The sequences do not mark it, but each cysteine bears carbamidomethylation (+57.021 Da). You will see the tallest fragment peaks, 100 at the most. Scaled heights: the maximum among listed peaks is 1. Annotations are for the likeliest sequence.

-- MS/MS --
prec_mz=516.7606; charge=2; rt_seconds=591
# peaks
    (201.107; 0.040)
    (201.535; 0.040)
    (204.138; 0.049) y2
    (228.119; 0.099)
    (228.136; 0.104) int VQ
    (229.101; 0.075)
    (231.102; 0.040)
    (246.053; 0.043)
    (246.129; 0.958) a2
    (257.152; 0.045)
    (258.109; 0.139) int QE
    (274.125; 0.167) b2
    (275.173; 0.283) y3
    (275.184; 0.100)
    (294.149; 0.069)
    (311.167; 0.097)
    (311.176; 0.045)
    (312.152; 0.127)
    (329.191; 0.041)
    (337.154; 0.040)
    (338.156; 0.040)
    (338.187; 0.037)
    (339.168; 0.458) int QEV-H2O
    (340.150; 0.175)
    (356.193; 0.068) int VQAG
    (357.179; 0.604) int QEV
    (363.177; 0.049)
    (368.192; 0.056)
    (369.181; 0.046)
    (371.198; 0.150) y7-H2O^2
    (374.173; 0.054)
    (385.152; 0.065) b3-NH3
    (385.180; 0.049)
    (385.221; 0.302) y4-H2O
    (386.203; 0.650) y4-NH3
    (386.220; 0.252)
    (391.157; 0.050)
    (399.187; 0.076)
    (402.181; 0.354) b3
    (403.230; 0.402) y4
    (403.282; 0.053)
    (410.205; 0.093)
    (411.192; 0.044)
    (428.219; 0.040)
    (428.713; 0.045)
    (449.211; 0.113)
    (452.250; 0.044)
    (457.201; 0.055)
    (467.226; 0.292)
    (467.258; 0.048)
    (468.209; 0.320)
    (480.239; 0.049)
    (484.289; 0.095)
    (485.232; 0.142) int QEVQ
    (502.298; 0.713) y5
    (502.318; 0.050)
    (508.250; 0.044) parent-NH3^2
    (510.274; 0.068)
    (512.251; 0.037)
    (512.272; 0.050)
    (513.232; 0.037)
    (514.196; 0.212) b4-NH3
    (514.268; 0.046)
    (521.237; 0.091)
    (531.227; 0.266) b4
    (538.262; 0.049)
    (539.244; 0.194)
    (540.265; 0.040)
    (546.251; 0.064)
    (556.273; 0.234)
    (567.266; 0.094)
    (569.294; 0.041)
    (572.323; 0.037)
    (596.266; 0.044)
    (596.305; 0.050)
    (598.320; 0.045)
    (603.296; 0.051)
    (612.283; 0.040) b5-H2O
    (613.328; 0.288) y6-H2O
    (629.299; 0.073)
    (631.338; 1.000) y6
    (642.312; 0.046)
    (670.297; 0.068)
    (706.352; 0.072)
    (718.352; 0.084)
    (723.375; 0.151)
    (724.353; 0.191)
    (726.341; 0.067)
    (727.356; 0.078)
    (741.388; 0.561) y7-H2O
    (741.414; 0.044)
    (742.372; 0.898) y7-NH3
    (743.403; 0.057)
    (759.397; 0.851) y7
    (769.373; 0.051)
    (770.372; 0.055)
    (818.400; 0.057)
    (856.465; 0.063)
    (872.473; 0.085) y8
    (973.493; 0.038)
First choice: CLQEVQAGK - 99%
Modified residues: only the fixed ones
Chemical formula: C42H73N13O15S
Monoisotopic mass: 1031.5070 Da
Precursor error: -0.3 ppm
Matched intensity: 64%
Cleavages seen: 7 of 8
From protein: Serotransferrin (tfa, A0A8D0AFZ3)
Location: 648-656

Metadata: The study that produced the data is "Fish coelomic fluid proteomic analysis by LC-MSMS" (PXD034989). Peptides were produced with trypsin as the protease. The experiment used timsTOF Pro as its mass spectrometer.